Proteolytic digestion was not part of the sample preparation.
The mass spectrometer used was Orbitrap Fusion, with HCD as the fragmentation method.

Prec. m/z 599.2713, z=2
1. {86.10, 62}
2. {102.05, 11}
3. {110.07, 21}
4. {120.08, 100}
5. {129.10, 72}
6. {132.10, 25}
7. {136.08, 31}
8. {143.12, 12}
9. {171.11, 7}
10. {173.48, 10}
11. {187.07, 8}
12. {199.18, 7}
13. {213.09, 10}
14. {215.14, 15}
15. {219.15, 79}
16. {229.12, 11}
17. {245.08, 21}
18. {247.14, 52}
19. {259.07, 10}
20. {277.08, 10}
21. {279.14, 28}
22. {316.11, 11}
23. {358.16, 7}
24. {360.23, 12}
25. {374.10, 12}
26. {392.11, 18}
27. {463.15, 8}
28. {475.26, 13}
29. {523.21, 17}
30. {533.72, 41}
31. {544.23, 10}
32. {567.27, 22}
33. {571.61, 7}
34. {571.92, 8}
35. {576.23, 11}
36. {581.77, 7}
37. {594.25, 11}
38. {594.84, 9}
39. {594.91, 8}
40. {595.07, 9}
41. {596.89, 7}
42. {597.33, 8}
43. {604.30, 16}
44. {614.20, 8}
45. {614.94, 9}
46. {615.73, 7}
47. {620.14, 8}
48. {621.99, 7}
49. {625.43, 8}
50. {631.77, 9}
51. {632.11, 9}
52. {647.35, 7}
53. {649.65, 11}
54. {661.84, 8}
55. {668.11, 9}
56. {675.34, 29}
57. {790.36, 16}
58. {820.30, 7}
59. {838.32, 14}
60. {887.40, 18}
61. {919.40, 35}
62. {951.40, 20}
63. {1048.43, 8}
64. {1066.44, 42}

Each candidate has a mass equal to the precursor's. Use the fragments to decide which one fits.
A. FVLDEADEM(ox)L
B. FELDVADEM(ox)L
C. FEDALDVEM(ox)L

The answer is A. b and y ions matched in the spectrum: 14 for A, 9 for B and 5 for C.

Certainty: firm
Assigned peaks:
y(1) +L: 132.10
y(2) +M(ox): 279.14
y(4) +DE: 523.21
y(5) +A: 594.25
y(7) +DE: 838.32
y(8) +L: 951.40
b(2) +FV: 247.14
b(3) +L: 360.23
b(4) +D: 475.26
b(5) +E: 604.30
b(6) +A: 675.34
b(7) +D: 790.36
b(8) +E: 919.40
b(9) +M(ox): 1066.44
y(2)-CH4SO: 215.14
y(5)-H2O: 576.23
y(7)-H2O: 820.30
y(8)-CH4SO: 887.40
b(9)-H2O: 1048.43
a(2): 219.15
parent-CH4SO++: 567.27
internal AD: 187.07
internal LD: 229.12
internal DE: 245.08
internal EM(ox)-H2O: 259.07
internal EM(ox): 277.08
internal DEA: 316.11
internal LDE: 358.16
internal DEM(ox)-H2O: 374.10
internal DEM(ox): 392.11
internal ADEM(ox): 463.15
L/I immonium: 86.10
E immonium: 102.05
F immonium: 120.08